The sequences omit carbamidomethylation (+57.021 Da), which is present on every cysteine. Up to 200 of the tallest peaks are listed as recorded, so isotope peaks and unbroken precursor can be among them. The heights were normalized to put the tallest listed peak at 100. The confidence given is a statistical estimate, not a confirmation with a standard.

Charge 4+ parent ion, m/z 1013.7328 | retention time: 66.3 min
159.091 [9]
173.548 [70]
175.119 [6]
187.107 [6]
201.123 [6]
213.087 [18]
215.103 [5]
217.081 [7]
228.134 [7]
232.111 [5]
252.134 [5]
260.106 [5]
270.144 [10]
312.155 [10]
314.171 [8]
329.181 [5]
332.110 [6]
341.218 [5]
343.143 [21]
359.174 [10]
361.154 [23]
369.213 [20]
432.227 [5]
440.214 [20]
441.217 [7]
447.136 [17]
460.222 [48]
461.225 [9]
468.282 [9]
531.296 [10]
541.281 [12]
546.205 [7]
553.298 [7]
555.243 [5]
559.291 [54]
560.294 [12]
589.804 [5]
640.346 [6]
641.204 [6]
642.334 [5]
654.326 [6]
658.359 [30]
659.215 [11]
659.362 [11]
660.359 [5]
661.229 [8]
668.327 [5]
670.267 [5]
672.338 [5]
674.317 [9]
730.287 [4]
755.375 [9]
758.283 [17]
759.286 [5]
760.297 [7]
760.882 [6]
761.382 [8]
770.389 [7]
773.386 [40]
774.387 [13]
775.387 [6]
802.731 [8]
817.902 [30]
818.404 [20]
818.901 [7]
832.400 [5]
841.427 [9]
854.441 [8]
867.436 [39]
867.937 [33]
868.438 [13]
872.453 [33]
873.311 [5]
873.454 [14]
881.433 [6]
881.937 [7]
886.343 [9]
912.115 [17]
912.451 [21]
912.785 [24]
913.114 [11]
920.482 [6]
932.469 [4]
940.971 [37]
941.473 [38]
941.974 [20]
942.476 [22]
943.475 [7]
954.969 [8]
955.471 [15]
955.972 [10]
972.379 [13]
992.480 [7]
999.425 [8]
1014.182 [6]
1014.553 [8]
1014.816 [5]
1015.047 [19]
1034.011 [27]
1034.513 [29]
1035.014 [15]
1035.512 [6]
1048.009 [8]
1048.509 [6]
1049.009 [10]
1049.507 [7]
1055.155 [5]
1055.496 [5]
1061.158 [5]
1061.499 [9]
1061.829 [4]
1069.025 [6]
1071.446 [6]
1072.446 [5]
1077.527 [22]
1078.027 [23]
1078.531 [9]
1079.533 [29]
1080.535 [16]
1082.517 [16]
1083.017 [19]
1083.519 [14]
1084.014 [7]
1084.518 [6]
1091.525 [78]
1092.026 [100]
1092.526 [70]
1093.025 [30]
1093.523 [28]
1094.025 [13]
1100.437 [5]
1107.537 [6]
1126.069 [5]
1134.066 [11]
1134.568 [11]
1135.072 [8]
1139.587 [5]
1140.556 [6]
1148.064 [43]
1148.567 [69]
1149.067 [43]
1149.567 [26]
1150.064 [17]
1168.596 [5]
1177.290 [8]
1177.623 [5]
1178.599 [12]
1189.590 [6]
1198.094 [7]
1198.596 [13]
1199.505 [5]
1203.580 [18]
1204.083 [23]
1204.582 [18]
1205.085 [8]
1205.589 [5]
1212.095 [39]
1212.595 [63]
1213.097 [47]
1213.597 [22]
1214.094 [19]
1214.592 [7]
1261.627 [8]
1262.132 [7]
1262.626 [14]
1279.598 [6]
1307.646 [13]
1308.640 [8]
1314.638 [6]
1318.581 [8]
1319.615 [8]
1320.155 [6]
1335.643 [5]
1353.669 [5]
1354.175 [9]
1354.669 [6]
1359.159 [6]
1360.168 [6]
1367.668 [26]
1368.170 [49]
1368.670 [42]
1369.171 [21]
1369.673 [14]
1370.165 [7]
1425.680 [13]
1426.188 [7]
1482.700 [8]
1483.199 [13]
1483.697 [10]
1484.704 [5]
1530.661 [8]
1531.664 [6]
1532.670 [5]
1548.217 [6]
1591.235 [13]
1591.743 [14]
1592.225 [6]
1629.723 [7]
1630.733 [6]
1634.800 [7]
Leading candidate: VTCVVVDVSEDDPDVQIS(+27.99)WFVNNVEVHTAQTQTHR
Probability correct: 85%
Not ruled out: another sequence or form 15%
Mods: formylation on S18 | Molecular formula: C174H267N49O61S | Calculated mass: 4050.9018 Da | Explained intensity: 71% | Bonds covered: 26 of 34 | Stretches of unproven order: V1-T2, S9-E10, P13-D14, N23-V24, H27-T28, Q32-H34
Peak annotations: immonium W at 159.091; y1 at 175.119; int(VS) at 187.107; b2 at 201.123; int(DP) at 213.087; int(VD) at 215.103; int(SE) at 217.081; int(VQ) at 228.134; int(CV-28) at 232.111; int(CV) at 260.106; int(PDV) at 312.155; int(VVD) at 314.171; int(SED) at 332.110; int(VQI) at 341.218; b3-18 at 343.143; int(CVV) at 359.174; b3 at 361.154; a4 at 432.227; int(PDVQ) at 440.214; int(PDVQ) iso1 at 441.217; int(SEDD) at 447.136; b4 at 460.222; b4 iso1 at 461.225; a5 at 531.296; y4 at 541.281; int(PDVQI) at 553.298; b5 at 559.291; b5 iso1 at 560.294; y10^2+ at 589.804; b6-18 at 640.346; y5 at 642.334; y11^2+ at 654.326; b6 at 658.359; b6 iso1 at 659.362; int(PDVQIS(+27.99)) at 668.327; b7-18 at 755.375; y13^2+ at 760.882; y13^2+ iso1 at 761.382; y6 at 770.389; b7 at 773.386; b7 iso1 at 774.387; b7 iso2 at 775.387; y14^2+ at 817.902; y14^2+ iso1 at 818.404; y14^2+ iso2 at 818.901; y7 at 841.427; b8-18 at 854.441; y15^2+ at 867.436; y15^2+ iso1 at 867.937; y15^2+ iso2 at 868.438; b8 at 872.453; b8 iso1 at 873.454; y23^3+ at 912.115; y23^3+ iso1 at 912.451; y23^3+ iso2 at 912.785; y23^3+ iso3 at 913.114; y16^2+ at 940.971; y16^2+ iso1 at 941.473; y16^2+ iso2 at 941.974; y16^2+ iso3 at 942.476; y17^2+ at 1034.011; y17^2+ iso1 at 1034.513; y17^2+ iso2 at 1035.014; y17^2+ iso3 at 1035.512; y9 at 1079.533; y9 iso1 at 1080.535; y18-18^2+ at 1082.517; y18-18^2+ iso1 at 1083.017; y18-18^2+ iso2 at 1083.519; y18-18^2+ iso3 at 1084.014; y18^2+ at 1091.525; y18^2+ iso1 at 1092.026; y18^2+ iso2 at 1092.526; y18^2+ iso3 at 1093.025; y19^2+ at 1148.064; y19^2+ iso1 at 1148.567; y19^2+ iso2 at 1149.067; y19^2+ iso3 at 1149.567; y10 at 1178.599; y20-17^2+ at 1203.580; y20-17^2+ iso1 at 1204.083; y20-17^2+ iso2 at 1204.582; y20-17^2+ iso3 at 1205.085; y20^2+ at 1212.095; y20^2+ iso1 at 1212.595; y20^2+ iso2 at 1213.097; y20^2+ iso3 at 1213.597; y21^2+ at 1261.627; y21^2+ iso1 at 1262.132; y21^2+ iso2 at 1262.626; y11 at 1307.646; y11 iso1 at 1308.640; b12 at 1318.581; y23-17^2+ at 1359.159; y23^2+ at 1367.668; y23^2+ iso1 at 1368.170; y23^2+ iso2 at 1368.670; y23^2+ iso3 at 1369.171; y25^2+ at 1482.700; y25^2+ iso1 at 1483.199; y25^2+ iso2 at 1483.697; b14 at 1530.661; b14 iso1 at 1531.664; b14 iso2 at 1532.670; b15 at 1629.723; b15 iso1 at 1630.733; y14 at 1634.800

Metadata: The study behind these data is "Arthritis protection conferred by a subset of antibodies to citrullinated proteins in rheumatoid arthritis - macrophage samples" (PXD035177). Species sampled: Mus musculus. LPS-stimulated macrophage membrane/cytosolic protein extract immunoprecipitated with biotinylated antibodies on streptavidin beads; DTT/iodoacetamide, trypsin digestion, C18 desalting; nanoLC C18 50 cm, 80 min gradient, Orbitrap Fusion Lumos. Sample conditions: material: macrophage protein extract; treatment: LPS stimulation overnight; dose: 500 ng/ml LPS; extract: immunoprecipitation with biotinylated monoclonal antibody. Digestion of the proteins employed trypsin. These are HCD spectra acquired on Orbitrap Fusion Lumos.